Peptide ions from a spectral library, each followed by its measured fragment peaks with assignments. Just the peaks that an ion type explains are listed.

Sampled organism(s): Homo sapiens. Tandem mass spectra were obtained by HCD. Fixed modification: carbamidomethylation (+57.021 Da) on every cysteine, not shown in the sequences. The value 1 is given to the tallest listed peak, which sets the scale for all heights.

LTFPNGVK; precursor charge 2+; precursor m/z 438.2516
120.081[0.40] immonium F, 129.102[0.04] y1-H2O, 130.086[0.03] y1-NH3, 147.112[0.05] y1, 187.144[0.42] a2, 197.128[0.12] b2-H2O, 212.102[0.04] PN internal, 215.138[0.23] b2
217.133[0.02] FP-CO internal, 221.128[0.09] TF-CO internal, 231.112[0.03] TF-H2O internal, 245.127[0.01] FP internal, 246.180[0.01] y2, 249.122[0.02] TF internal, 257.652[0.04] y5++, 269.124[0.09] PNG internal
271.139[0.01] NGV internal, 303.202[0.11] y3, 331.186[0.11] y6++, 344.196[0.06] b3-H2O, 368.192[0.13] PNGV internal, 400.218[0.04] y4-NH3, 416.191[0.03] FPNG internal, 417.244[0.09] y4
429.244[0.02] parent-H2O++, 497.272[0.08] y5-NH3, 514.297[1.00] y5, 661.365[0.95] y6, 744.403[0.03] y7-H2O, 745.393[0.02] y7-NH3, 762.412[0.52] y7
Assignment confidence: 99%

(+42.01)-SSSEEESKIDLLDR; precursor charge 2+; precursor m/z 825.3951
130.050[0.07] b1, 158.093[0.04] y1-NH3, 175.119[0.62] y1, 199.072[0.32] b2-H2O, 216.134[0.07] SK internal, 217.082[0.12] b2, 241.082[0.14] EE-H2O internal, 259.092[0.23] EE internal
273.119[0.07] y2-NH3, 286.104[0.38] b3-H2O, 290.146[0.15] y2, 304.114[0.10] b3, 328.114[0.07] SEE-H2O internal, 346.125[0.11] SEE internal, 370.123[0.04] EEE-H2O internal, 388.135[0.05] EEE internal
403.231[0.18] y3, 415.146[0.37] b4-H2O, 433.157[0.22] b4, 516.315[1.00] y4, 544.188[0.08] b5-H2O, 562.200[0.22] b5, 600.317[0.05] y10-H2O++, 609.323[0.06] y10++
631.341[0.60] y5, 691.239[0.07] b6, 717.358[0.07] y12++, 744.426[0.65] y6, 760.878[0.06] y13++, 816.391[0.09] parent-H2O++, 872.522[0.31] y7, 959.553[0.66] y8
1001.441[0.07] b9-H2O, 1019.452[0.07] b9, 1070.585[0.10] y9-H2O, 1088.595[0.36] y9, 1134.482[0.14] b10, 1199.633[0.08] y10-H2O, 1217.639[0.23] y10, 1328.661[0.04] y11-H2O
1346.681[0.06] y11
Assignment confidence: 99%